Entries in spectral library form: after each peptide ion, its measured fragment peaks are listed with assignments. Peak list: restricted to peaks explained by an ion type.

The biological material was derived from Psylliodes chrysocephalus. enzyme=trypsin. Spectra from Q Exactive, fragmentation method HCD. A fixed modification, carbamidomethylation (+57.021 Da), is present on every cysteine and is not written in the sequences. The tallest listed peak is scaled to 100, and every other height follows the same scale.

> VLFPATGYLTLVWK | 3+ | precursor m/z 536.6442
120.081	33	imm F
130.087	7	y1-NH3
136.076	100	imm Y
141.102	14	int. PA-CO
147.113	21	y1
159.091	24	imm W
169.097	22	int. PA
185.165	78	a2
187.144	17	int. LT-CO
213.160	59	b2
215.139	21	int. LT
217.135	8	int. FP-CO
245.128	12	int. FP
252.134	12	int. PAT-H2O
270.143	14	int. PAT
286.155	9	int. VW
314.207	14	int. TLV
316.165	15	y2-NH3
327.166	11	int. PATG
333.192	84	y2
360.230	7	b3
432.260	39	y3
490.229	11	int. PATGY
545.345	27	y4
615.847	16	y11-H2O^2+
624.856	9	y11^2+
646.392	71	y5
668.375	7	b7-H2O
759.475	37	y6
979.561	14	y8
1080.611	9	y9
1151.643	8	y10
Posterior probability: 99%

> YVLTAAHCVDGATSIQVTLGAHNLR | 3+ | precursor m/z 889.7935
185.165	10	int. VL-CO
213.160	9	int. VL
235.144	26	a2
242.150	13	int. IQ
263.139	27	b2
329.182	10	int. SIQ
390.728	11	y7^2+
402.245	12	y3
441.252	15	y8^2+
490.787	10	y9^2+
539.307	17	y4
546.306	12	y10-NH3^2+
594.274	14	b11^2+
610.343	15	y5
611.354	11	y11^2+
629.798	18	b12^2+
667.364	94	y6
671.313	17	b13-H2O^2+
680.318	13	b13^2+
714.832	24	b14-H2O^2+
771.374	12	b15-H2O^2+
780.450	41	y7
881.500	100	y8
980.565	65	y9
1015.498	10	b9
1025.022	15	y19^2+
1091.602	11	y10-NH3
1108.623	60	y10
1130.527	12	b10
1240.577	11	b12-H2O
1258.581	22	b12
1359.642	10	b13
1428.659	23	b14-H2O
1446.669	13	b14
1559.745	14	b15
Posterior probability: 99%

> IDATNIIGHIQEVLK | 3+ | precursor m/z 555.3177
129.102	38	y1-H2O
130.086	38	y1-NH3
147.113	66	y1
187.071	16	int. DA
200.139	23	int. NI-CO
201.123	78	a2
216.098	31	int. TN
228.134	19	int. NI
229.118	100	b2
260.197	53	y2
269.124	15	int. ATN-H2O
287.134	30	int. ATN
329.183	17	int. TNI
400.218	20	int. ATNI
402.163	27	int. DATN
515.245	29	b5
518.812	21	y9^2+
616.366	22	y5
632.373	29	y11^2+
682.900	37	y12^2+
718.422	55	y13^2+
729.454	15	y6
767.423	19	y14-NH3^2+
775.932	67	y14^2+
866.507	19	y7
923.531	93	y8
1036.614	74	y9
Posterior probability: 99%